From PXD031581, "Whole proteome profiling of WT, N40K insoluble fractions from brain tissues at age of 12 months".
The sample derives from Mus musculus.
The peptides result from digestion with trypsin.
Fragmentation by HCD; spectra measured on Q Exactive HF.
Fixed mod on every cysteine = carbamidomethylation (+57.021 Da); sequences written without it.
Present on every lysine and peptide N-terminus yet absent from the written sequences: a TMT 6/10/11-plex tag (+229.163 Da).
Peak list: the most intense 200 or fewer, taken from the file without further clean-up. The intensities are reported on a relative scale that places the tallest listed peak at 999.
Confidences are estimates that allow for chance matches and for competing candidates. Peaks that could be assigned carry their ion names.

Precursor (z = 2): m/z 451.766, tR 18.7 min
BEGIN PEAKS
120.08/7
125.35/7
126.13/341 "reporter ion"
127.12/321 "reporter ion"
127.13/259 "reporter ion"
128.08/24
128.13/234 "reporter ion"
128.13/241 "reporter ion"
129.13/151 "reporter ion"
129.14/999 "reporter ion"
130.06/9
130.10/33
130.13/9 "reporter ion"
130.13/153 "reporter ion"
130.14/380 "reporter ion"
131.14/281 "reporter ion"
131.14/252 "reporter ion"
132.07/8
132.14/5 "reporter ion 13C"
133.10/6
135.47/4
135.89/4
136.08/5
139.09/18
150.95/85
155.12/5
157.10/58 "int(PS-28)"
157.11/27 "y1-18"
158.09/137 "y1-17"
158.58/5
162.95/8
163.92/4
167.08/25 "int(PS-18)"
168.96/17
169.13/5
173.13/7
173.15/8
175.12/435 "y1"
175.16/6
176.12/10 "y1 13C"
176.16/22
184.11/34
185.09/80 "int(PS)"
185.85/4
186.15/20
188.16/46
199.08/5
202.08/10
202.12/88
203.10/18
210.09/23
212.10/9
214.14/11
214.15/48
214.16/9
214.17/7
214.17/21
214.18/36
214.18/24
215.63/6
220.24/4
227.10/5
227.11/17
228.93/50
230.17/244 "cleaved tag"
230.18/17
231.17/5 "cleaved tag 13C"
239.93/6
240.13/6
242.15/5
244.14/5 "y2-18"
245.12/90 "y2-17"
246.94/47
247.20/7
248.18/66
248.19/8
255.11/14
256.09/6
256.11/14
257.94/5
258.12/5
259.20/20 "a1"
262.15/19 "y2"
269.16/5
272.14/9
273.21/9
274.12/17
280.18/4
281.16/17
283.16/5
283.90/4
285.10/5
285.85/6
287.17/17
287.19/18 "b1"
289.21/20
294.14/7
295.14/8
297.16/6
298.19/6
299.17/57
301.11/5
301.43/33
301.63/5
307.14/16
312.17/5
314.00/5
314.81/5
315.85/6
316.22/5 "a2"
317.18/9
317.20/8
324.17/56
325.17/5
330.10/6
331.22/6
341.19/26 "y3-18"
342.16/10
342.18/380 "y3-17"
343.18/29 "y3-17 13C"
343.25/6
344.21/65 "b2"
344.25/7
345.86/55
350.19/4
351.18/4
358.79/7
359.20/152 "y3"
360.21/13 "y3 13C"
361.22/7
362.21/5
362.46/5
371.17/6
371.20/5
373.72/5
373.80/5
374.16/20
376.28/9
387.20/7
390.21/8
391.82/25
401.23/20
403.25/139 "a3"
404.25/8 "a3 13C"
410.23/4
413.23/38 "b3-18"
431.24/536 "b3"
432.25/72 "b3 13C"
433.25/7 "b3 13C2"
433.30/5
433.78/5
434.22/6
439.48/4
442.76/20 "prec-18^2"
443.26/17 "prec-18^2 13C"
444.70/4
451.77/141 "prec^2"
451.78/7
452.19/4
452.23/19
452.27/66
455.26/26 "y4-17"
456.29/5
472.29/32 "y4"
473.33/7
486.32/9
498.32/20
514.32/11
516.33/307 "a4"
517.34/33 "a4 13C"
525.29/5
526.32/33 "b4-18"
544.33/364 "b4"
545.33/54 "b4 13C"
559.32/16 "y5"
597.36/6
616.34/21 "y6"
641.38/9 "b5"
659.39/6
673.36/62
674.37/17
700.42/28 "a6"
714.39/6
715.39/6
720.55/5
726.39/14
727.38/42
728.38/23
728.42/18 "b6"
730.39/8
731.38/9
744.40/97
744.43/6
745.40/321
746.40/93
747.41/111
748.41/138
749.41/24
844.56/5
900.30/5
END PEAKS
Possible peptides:
* GGSLPSR (0.99)
Mods: only the fixed ones
Calculated mass: 901.5184 Da
Share of listed intensity explained: 73%
Backbone bonds with an ion: 6 of 6
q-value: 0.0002
Source protein: Basement membrane-specific heparan sulfate proteoglycan core protein (Hspg2, E9PZ16)
Location: 2569-2575
Taxon: Mus musculus
Precursor neutral mass: 901.517 Da
Order taken from the database: none